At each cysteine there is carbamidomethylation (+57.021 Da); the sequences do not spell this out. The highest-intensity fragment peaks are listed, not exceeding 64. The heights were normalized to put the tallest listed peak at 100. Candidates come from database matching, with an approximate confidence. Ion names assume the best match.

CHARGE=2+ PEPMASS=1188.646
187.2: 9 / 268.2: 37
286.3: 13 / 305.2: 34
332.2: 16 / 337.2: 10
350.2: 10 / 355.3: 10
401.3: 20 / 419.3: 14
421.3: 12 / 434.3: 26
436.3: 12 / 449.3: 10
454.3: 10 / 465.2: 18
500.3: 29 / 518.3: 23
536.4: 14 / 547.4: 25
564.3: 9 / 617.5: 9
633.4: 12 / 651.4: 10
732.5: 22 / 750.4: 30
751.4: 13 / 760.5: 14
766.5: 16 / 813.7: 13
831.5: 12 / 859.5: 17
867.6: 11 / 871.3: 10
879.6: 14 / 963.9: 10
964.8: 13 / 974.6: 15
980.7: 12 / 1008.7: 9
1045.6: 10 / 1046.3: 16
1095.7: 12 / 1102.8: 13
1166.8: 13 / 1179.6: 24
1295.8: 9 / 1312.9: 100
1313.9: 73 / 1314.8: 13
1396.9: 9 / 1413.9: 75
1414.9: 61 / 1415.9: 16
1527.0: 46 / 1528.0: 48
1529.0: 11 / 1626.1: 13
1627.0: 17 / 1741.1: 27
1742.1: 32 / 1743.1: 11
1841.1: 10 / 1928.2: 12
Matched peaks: none
Possible sequences: unknown
Observed mass: 2375.277 Da

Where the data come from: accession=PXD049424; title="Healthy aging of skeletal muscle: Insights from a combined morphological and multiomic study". Taxon: Homo sapiens. Experimental condition: material: skeletal muscle biopsy; clinical group: healthy (no neuromuscular disorder); extract: whole tissue protein lysate, tryptic digest. Digestion protease: trypsin. Instrument: Orbitrap Fusion Lumos; fragmentation: HCD. Fragment masses are of low resolution, good to about 0.5 m/z.